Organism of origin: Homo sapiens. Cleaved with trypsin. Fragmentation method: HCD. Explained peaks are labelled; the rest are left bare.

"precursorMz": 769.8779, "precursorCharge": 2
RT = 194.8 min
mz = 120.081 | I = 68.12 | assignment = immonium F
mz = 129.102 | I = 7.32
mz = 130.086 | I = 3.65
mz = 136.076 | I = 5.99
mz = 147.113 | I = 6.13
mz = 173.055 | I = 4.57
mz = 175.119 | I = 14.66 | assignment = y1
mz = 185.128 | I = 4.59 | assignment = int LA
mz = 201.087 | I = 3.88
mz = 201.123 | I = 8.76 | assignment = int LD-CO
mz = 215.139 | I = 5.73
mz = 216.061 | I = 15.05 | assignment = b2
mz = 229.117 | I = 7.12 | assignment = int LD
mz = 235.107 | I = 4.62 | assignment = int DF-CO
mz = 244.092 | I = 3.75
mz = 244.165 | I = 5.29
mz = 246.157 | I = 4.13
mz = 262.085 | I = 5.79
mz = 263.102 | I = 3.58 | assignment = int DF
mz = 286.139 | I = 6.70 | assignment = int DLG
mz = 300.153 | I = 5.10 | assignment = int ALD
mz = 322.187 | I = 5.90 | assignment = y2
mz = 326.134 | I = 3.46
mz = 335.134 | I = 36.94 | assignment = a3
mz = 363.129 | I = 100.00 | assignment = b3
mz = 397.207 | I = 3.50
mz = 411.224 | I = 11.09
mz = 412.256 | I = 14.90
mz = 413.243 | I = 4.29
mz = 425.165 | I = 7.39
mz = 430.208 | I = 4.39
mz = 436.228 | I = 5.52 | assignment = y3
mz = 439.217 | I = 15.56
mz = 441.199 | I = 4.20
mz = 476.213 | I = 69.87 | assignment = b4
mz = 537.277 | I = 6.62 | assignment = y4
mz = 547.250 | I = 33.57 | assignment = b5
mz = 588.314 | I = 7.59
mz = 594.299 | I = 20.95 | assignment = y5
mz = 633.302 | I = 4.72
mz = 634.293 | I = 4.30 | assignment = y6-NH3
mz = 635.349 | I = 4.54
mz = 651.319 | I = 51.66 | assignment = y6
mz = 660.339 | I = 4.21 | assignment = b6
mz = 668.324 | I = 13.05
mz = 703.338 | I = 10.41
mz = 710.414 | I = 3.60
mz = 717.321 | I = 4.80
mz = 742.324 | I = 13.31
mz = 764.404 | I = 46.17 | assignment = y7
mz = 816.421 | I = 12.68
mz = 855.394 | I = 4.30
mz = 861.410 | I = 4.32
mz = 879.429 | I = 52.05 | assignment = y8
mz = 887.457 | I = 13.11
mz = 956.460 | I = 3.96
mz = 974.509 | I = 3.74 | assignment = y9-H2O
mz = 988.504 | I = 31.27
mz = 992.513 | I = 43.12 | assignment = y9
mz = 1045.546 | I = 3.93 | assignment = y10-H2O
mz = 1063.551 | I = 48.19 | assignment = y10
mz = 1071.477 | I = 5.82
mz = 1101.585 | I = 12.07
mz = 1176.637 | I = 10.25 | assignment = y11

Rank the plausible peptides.
[Carbamyl]-GDFLALDLGGTNFR
Posterior probability: 99%

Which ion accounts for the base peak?
Ion b3 is the peak at m/z 363.129: the first 3 residues (GDF), charge 1+.

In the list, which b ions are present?
b2, b3, b4, b5 and b6.

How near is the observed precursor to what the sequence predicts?
The calculated m/z equals 769.8835; accordingly, the error equals -7.3 ppm.